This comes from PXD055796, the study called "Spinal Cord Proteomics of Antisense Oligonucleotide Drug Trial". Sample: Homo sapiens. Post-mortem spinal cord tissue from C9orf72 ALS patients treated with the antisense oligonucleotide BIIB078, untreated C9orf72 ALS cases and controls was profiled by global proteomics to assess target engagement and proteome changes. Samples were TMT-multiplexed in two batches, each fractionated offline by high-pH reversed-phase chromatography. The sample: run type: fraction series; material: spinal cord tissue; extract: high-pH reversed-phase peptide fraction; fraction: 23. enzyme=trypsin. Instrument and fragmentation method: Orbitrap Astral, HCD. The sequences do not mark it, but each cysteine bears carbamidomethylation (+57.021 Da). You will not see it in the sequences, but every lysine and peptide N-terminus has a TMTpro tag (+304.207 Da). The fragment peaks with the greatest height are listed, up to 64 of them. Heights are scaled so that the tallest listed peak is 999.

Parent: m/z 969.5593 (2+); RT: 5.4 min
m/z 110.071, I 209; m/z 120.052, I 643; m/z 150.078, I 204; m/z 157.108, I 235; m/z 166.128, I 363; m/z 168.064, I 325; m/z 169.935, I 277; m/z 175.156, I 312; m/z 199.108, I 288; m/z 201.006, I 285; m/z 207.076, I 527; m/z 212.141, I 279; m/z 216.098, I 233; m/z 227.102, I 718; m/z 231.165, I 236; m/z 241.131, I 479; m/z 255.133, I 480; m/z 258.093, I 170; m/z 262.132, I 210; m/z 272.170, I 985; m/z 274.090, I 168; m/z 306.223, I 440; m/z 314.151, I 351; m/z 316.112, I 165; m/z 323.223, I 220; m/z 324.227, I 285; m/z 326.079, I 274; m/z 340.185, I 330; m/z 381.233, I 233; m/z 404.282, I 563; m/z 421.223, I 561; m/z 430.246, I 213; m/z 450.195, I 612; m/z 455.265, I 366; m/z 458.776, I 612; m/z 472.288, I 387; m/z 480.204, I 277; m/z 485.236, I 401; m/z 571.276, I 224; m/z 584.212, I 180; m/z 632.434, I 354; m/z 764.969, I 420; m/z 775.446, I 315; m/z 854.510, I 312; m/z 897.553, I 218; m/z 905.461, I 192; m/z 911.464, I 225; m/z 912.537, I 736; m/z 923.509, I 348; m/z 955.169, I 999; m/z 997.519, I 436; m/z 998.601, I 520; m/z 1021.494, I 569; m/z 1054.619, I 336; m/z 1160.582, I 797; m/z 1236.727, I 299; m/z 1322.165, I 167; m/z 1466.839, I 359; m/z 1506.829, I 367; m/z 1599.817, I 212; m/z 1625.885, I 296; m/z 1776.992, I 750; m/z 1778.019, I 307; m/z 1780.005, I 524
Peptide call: KCEPIVMTVPR
Posterior probability: 0.98
Calculated mass: 1937.1088 Da | Bonds covered: 5 of 10 | Source protein: Coronin-1B (CORO1B, Q9BR76) | Position in protein: 344-354 | Protein's organism: Homo sapiens | Neutral mass: 1937.104 Da | Order not fixed by the main ion series: K1-C2, P4-I5, V6-M7, T8-V9, P10-R11
Marked peaks:
- 272.170: y2
- 472.288: y4
- 912.537: y8
- 897.553: b2
- 1236.727: b5
- 1466.839: b7
- 157.108: y1-H2O
- 455.265: y4-NH3
- 775.446: b8-H2O 2+
- 998.601: a3